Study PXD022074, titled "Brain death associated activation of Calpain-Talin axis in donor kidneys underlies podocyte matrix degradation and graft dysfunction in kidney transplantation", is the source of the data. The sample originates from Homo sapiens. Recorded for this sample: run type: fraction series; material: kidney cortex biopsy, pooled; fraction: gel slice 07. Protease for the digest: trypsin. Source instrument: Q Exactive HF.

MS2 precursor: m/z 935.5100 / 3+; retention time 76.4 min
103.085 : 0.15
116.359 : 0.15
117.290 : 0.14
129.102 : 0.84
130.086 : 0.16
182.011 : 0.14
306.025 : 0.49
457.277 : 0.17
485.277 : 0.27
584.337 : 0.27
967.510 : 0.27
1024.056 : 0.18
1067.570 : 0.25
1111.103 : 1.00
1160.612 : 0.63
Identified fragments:
ion	m/z
y1-H2O	129.102
y1-NH3	130.086
a5	457.277
b5	485.277
b6	584.337
y20²⁺	967.510
y21²⁺	1024.056
y22²⁺	1067.570
y23²⁺	1111.103
y24²⁺	1160.612
First choice: AGKDLVSSLTSGLLTIGDRFGGALDAAAK
Estimated confidence: low, 60%
Measured neutral mass: 2803.508 Da